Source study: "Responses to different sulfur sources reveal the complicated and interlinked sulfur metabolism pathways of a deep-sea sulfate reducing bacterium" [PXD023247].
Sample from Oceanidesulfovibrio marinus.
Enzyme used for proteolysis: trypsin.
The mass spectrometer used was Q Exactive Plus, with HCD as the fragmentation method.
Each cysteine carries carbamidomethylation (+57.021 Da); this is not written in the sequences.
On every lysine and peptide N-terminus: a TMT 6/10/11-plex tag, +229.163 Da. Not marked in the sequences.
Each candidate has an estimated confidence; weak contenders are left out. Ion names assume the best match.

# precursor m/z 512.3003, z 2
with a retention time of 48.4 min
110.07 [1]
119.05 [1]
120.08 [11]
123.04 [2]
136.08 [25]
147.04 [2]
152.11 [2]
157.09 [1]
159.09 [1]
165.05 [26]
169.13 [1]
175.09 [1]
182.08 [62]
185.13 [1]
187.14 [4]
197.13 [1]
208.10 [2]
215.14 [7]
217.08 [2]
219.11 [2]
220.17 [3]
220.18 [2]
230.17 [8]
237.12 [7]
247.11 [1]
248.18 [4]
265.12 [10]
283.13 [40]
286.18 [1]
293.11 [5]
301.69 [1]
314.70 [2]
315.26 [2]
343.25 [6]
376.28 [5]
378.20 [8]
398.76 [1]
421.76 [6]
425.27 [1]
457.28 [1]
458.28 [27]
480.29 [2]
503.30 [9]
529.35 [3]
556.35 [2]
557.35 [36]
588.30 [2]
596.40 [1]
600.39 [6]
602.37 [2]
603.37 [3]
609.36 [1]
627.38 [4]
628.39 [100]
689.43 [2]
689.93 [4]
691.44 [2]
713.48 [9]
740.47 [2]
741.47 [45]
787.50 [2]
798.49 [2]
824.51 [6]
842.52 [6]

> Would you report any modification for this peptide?
The answer is no.

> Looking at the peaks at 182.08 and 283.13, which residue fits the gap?
Observed difference: 101.05. Matching residue: threonine (T). Residue mass: 101.05.

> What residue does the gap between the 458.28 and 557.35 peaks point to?
Gap of 99.07 observed, consistent with residue mass 99.07 for valine (V).

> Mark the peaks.
  182.08 y1 +Y
  283.13 y2 +T
  343.25 b1 +L
  458.28 b2 +D
  557.35 b3 +V
  628.39 b4 +A
  741.47 b5 +L
  842.52 b6 +T
  265.12 y2-H2O
  378.20 y3-H2O
  824.51 b6-H2O
  315.26 a1
  529.35 a3
  600.39 a4
  713.48 a5
  503.30 p-H2O++
  185.13 internal AL
  187.14 internal LT-CO
  197.13 internal LT-H2O
  215.14 internal LT
  286.18 internal ALT
  136.08 Y immonium
  230.17 tag ion

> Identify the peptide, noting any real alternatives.
1. LDVALTY [0.99]

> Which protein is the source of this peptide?
Small ribosomal subunit protein uS13 (rpsM, A0A6P1ZCU5), residues 15 to 21.